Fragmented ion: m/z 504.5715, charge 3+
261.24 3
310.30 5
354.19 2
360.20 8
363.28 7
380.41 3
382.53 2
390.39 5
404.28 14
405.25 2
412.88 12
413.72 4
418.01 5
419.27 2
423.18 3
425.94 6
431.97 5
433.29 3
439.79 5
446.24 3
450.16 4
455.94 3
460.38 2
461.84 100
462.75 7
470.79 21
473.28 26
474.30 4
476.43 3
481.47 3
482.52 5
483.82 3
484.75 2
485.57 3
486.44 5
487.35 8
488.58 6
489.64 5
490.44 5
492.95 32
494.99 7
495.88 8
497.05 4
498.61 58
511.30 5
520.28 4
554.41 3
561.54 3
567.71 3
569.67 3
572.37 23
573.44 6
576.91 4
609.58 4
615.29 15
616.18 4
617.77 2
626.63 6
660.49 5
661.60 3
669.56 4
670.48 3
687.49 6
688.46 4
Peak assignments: nothing assigned
Proposed peptides: no confident match
Measured neutral mass: 1510.693 Da

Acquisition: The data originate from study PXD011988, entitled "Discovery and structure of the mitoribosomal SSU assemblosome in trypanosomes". Material from Trypanosoma brucei brucei TREU927 was analysed. Affinity-purified small subunit assembly intermediate of the Trypanosoma brucei mitochondrial ribosome was analysed by LC-MS/MS to inventory mitoribosomal proteins and maturation factors. The inventory supported a cryo-EM structure. No comparison groups are designed. Sample conditions: strain: TREU927; material: affinity-purified mitoribosomal small subunit assembly intermediate. Digested with trypsin. The peptides were measured on LTQ Orbitrap Elite. Fragment m/z values are accurate only to about 0.5.